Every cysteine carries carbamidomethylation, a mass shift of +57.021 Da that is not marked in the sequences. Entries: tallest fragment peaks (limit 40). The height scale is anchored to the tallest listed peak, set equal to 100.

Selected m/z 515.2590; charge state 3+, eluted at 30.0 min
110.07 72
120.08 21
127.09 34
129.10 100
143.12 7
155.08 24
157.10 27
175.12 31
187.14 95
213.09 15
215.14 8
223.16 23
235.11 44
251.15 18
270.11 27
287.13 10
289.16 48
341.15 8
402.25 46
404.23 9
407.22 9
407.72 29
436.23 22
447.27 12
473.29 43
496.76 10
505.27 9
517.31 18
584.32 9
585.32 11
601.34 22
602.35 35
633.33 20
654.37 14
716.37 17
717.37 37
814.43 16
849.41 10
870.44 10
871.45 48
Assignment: HLWDSNHHLSAAR 0.99
Mods: none
Calculated mass: 1542.7440 Da
Mass error: +7.2 ppm
Matched intensity: 18%
Bonds covered: 6 of 12
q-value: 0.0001
Measured neutral mass: 1542.755 Da
Residues the ladder does not order: H1-L2, W3-D4, S5-H7, S10-A12
Annotated peaks:
- 110.07: immonium H
- 175.12: y1
- 223.16: a2
- 251.15: b2
- 404.23: y4
- 496.76: y9^2
- 517.31: y5
- 654.37: y6
Probably co-isolated: GVGPDQALGGR (2+), giving b2 157.10, y3 289.16, y4 402.25, y5 473.29, y6 601.34, y7 716.37, y9 870.44

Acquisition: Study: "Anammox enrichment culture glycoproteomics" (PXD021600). Species listed for the study: Candidatus Kuenenia stuttgartensis and Candidatus Brocadia sapporoensis. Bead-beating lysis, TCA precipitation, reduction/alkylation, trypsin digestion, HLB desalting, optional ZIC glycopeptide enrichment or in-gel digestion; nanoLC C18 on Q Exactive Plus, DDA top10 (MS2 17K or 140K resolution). Conditions of this sample: material: enrichment culture biomass. Proteins were proteolysed with trypsin. The fragments were produced by HCD.